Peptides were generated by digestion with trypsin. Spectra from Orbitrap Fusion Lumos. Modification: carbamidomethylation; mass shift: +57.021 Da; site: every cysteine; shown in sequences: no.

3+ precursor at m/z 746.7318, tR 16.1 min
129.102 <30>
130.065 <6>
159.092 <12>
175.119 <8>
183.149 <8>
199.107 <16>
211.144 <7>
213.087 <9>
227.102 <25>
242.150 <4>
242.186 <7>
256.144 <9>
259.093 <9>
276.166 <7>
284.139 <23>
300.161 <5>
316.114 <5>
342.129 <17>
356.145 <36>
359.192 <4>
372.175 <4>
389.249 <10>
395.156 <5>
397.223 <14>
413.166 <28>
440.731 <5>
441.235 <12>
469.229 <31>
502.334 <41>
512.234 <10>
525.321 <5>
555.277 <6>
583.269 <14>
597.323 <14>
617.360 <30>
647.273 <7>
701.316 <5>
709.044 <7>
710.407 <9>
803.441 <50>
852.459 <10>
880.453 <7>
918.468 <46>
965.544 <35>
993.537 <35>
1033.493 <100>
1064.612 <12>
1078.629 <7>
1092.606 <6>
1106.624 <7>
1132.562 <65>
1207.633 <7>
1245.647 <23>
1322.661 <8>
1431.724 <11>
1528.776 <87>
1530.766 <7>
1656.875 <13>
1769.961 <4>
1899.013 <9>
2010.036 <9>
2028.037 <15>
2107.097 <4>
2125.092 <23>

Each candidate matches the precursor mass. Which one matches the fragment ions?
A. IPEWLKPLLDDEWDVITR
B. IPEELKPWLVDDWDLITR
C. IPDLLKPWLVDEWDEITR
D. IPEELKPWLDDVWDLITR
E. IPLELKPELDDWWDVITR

The answer is IPEELKPWLVDDWDLITR, option B.

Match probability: 99%
Ion assignments:
m/z 159.09: imm. W
m/z 175.12: y1
m/z 183.15: a2
m/z 199.11: int. PE-CO
m/z 211.14: b2
m/z 227.10: int. PE
m/z 242.19: int. LK
m/z 256.14: int. PW-CO
m/z 259.09: int. EE
m/z 276.17: y2
m/z 284.14: int. PW
m/z 356.15: int. PEE
m/z 372.18: int. EEL
m/z 389.25: y3
m/z 397.22: int. PWL
m/z 441.24: a4
m/z 469.23: b4
m/z 502.33: y4
m/z 525.32: int. LKPW
m/z 597.32: int. PEELK
m/z 617.36: y5
m/z 710.41: b6
m/z 803.44: y6
m/z 918.47: y7
m/z 965.54: a8
m/z 993.54: b8
m/z 1033.49: y8
m/z 1078.63: a9
m/z 1106.62: b9
m/z 1132.56: y9
m/z 1245.65: y10
m/z 1431.72: y11
m/z 1528.78: y12
m/z 1656.88: y13
m/z 1769.96: y14
m/z 1899.01: y15
m/z 2010.04: y16-H2O
m/z 2028.04: y16
m/z 2107.10: y17-H2O
m/z 2125.09: y17